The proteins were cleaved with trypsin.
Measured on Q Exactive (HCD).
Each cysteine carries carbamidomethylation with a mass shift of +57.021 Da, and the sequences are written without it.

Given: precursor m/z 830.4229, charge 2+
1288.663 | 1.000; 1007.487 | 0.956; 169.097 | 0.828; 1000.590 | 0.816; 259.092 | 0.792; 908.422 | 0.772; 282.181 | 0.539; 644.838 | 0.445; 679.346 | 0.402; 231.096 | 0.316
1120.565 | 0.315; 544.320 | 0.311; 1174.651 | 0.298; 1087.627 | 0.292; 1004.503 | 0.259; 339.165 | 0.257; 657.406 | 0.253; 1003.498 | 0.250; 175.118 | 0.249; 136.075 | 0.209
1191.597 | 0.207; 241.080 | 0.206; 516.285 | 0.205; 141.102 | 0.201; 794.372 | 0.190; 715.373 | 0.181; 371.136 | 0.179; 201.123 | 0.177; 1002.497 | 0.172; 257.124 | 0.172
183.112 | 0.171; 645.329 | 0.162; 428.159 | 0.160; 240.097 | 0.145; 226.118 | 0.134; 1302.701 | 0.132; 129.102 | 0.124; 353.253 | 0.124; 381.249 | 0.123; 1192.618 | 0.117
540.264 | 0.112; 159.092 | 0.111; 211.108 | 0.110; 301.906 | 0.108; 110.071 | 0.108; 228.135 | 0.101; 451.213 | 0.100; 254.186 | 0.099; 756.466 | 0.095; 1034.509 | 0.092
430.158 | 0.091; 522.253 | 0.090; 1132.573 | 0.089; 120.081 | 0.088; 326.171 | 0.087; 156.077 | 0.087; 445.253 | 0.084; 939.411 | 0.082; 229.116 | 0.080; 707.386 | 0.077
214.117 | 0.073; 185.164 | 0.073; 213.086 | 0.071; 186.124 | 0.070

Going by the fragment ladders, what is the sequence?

Taking the precursor at m/z 830.4229 with its charge of 2+, we get a neutral mass of 1658.831 Da.

y series (read from the C-terminus; start 19.018, water plus a proton):
y1 175.118: +156.100 = R
y(n) 445.253: +270.135 = a gap that may be N + R (this step gives no order)
y(n) 516.285: +71.032 = A
y(n) 679.346: +163.061 = Y
y(n) 794.372: +115.026 = D
y(n) 908.422: +114.050 = N
y(n) 1007.487: +99.065 = V
y(n) 1120.565: +113.078 = L/I
y(n) 1191.597: +71.032 = A
y(n) 1288.663: +97.066 = P
Difference between MH+ and the last y ion: 371.18 = a gap of unknown composition

b series read N-terminus first; origin at a proton (1.007):
b2 259.092: +258.085 = tentatively E + E
b(n) 540.264: +281.172 = a gap of unknown composition

Across the two ladders, b 259.092 to the complement of y 1288.663: 113.09 = L/I

The steps fix <gap 258.085>LPALVNDYA<gap 270.135>R, where a mass stands for residues that they leave open. Any L could be I.

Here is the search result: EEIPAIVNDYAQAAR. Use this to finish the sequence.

The gap of 258.085 is EE, calculated 258.085.
The gap of 270.135 is QAA, calculated 270.133.
Total: 1658.826 Da calculated, 1658.831 Da from the precursor.

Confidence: firm, 99%
Interpreted peaks: {"136.075": "Imm-Y", "141.102": "int. PA-CO", "169.097": "int. PA", "175.118": "y1", "186.124": "int. VN-CO", "214.117": "int. VN", "231.096": "a2", "241.080": "b2-H2O", "259.092": "b2", "282.181": "int. IPA", "381.249": "int. PAIV", "445.253": "y4", "451.213": "b4-H2O", "516.285": "y5", "522.253": "b5-H2O", "540.264": "b5", "644.838": "y12++", "679.346": "y6", "794.372": "y7", "908.422": "y8", "1007.487": "y9", "1120.565": "y10", "1191.597": "y11", "1288.663": "y12"}